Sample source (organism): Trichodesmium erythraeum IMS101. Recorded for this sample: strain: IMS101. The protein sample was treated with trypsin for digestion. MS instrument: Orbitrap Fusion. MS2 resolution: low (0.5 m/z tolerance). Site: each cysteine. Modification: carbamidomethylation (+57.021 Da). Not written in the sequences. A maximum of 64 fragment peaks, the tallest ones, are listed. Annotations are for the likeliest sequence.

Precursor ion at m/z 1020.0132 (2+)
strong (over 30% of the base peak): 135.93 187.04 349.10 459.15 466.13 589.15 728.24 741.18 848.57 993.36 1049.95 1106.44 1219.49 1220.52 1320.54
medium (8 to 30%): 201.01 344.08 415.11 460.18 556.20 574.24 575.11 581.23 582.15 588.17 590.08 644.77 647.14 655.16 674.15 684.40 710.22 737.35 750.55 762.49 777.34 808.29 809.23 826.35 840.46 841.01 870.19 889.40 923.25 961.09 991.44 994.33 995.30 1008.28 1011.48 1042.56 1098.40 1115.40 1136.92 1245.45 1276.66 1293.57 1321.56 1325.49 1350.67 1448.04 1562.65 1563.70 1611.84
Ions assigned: 466.13 = y4, 581.23 = y5, 808.29 = y7, 993.36 = y9, 1106.44 = y10, 1219.49 = y11, 1320.54 = y12, 1562.65 = y14, 349.10 = b3, 459.15 = b4-H2O, 588.17 = b5-H2O, 589.15 = b5-NH3, 135.93 = imm Y, 590.08 = b5-NH3 isotope, 994.33 = y9 isotope, 1220.52 = y11 isotope, 1321.56 = y12 isotope
Best hit: QGYQEITLLGQNIDAYGR
Assignment confidence: 0.99
Modified residues: none | Molecular formula: C89H139N25O30 | Calculated monoisotopic mass: 2038.0120 Da | Error: -0.1 ppm | Share of listed intensity explained: 41% | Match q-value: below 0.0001 | Taxon: Trichodesmium erythraeum | Order not fixed by the main ion series: Q1-Y3, E5-I6, G10-Q11, N12-I13, A15-R18